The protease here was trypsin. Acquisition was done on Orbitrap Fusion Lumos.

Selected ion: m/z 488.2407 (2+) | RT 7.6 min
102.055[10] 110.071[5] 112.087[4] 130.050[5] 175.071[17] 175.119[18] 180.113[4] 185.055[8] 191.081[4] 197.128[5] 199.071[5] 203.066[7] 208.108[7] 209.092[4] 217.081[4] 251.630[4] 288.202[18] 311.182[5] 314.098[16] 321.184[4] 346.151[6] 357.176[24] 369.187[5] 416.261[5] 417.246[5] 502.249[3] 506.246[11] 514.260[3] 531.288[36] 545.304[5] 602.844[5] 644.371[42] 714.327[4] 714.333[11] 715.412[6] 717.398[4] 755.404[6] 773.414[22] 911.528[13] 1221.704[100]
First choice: DSELNELR [very high, 99%]
Monoisotopic mass: 974.4669 Da
Error: -0.0 ppm
Bond coverage: 6 of 7
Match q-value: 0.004
Measured neutral mass: 974.467 Da
Order not fixed by the main ion series: D1-S2
Peak annotations: 644.371 y5, 531.288 y4, 357.176 internal ELN, 773.414 y6, 175.119 y1, 288.202 y2, 175.071 a2, 314.098 b3-H2O, 102.055 imm E, 185.055 b2-H2O, 203.066 b2, 755.404 y6-H2O, 417.246 y3, 199.071 internal SE-H2O, 112.087 imm R-NH3, 217.081 internal SE, 514.260 y4-NH3